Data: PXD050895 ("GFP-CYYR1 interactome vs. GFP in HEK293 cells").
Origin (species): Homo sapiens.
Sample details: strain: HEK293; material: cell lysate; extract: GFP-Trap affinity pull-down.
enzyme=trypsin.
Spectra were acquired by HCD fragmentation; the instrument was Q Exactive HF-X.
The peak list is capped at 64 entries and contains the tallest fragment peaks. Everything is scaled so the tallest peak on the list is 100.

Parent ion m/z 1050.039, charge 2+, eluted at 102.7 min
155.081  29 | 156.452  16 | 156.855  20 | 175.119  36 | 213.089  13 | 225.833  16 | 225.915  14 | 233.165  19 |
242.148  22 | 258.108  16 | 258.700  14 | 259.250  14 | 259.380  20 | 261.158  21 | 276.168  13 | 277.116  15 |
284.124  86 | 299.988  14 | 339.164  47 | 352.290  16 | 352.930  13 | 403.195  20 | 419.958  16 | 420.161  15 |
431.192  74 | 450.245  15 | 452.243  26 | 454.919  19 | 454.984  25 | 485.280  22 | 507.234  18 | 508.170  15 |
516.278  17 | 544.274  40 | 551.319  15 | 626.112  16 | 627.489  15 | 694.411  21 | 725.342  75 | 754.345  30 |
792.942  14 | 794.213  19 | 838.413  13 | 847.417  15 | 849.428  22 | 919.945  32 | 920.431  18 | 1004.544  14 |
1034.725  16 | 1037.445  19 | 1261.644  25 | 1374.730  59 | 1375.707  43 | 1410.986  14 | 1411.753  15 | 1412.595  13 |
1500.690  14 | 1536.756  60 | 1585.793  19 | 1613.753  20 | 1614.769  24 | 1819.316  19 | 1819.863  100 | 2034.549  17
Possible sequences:
  FKFEEPLLQEIPGEFIY (confidence 90%)
Modifications: none
Molecular formula: C103H147N19O28
Theoretical neutral mass: 2098.0663 Da
Backbone bonds with an ion: 4 of 16
Source protein: Serine/threonine-protein kinase 17A (STK17A, Q9UEE5)
Protein positions: 398-414
Species: Homo sapiens
Observed mass: 2098.063 Da
Order not fixed by the main ion series: F1-K2, F3-L8, Q9-E10, P12-Y17
Fragment ions:
m/z 276.168: b2
m/z 725.342: y6
m/z 1004.544: b8
m/z 1261.644: b10
m/z 1374.730: b11